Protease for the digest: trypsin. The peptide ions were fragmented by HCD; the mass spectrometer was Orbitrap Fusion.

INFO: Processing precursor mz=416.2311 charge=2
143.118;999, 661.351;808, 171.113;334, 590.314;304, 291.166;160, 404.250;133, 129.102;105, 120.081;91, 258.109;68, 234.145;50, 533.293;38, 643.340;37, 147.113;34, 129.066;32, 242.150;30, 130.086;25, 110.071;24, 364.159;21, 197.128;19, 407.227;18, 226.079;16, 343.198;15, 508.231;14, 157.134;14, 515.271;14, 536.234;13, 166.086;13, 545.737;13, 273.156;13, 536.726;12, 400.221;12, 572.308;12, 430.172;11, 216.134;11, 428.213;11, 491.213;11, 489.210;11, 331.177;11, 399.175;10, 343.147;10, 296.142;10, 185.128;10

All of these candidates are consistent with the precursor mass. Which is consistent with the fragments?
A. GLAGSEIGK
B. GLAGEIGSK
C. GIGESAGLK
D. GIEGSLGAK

B
The b and y ions that match come to 7 for A, 11 for B, 4 for C and 4 for D.

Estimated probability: 0.99
Annotation: 129.066 (internal-AG), 129.102 (y1-H2O), 130.086 (y1-NH3), 143.118 (a2), 147.113 (y1), 157.134 (internal-LA-CO), 171.113 (b2), 185.128 (internal-LA), 216.134 (y2-H2O), 234.145 (y2), 242.150 (b3), 258.109 (internal-AGE), 273.156 (y3-H2O), 291.166 (y3), 331.177 (y7++), 400.221 (a5), 404.250 (y4), 407.227 (precursor-H2O++), 428.213 (b5), 533.293 (y5), 572.308 (y6-H2O), 590.314 (y6), 643.340 (y7-H2O), 661.351 (y7)